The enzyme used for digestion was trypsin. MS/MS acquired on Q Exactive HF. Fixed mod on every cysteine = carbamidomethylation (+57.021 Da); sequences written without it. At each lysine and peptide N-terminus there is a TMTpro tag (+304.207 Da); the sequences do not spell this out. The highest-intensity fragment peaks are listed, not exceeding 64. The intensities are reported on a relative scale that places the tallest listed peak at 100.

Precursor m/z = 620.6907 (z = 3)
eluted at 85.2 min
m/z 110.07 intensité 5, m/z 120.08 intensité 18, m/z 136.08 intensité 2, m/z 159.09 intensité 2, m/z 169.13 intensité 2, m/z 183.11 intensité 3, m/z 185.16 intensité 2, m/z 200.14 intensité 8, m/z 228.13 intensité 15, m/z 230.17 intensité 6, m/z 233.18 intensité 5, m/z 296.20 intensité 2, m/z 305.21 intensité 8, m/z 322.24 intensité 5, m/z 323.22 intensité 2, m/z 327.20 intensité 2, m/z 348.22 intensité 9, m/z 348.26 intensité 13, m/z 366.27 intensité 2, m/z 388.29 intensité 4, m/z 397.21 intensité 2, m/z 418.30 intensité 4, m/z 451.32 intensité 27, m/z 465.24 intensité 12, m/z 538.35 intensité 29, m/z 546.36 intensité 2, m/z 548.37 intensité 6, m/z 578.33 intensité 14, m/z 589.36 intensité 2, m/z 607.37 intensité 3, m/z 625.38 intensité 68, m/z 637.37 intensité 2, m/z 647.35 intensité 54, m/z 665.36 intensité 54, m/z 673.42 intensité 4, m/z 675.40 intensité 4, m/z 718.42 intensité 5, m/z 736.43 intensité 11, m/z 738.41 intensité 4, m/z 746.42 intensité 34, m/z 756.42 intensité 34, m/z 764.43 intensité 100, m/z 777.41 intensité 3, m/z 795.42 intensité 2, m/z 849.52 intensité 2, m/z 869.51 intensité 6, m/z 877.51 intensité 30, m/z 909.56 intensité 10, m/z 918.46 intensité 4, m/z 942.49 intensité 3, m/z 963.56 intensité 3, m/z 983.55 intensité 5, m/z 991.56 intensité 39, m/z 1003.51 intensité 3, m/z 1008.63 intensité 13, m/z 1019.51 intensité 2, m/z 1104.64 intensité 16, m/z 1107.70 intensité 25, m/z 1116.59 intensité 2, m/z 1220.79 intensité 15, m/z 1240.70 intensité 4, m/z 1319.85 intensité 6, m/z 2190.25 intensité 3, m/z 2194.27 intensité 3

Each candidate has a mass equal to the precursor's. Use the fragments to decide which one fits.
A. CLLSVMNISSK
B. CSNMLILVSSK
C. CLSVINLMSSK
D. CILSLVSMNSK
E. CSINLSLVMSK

C - CLSVINLMSSK. Compare the matched b and y ions: 7 for A, 4 for B, 13 for C, 4 for D and 4 for E.

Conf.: firm, 99%
Interpreted peaks:
internal IN-CO: 200.14
internal IN: 228.13
cleaved tag: 305.21
internal VIN: 327.20
y_1: 451.32
b_1: 465.24
y_2: 538.35
b_2: 578.33
y_3-H2O: 607.37
y_3: 625.38
a_3: 637.37
b_3-H2O: 647.35
b_3: 665.36
a_4: 736.43
y_4-H2O: 738.41
b_4-H2O: 746.42
y_4: 756.42
b_4: 764.43
a_5: 849.52
y_5: 869.51
b_5: 877.51
a_6: 963.56
y_6: 983.55
b_6: 991.56
b_7: 1104.64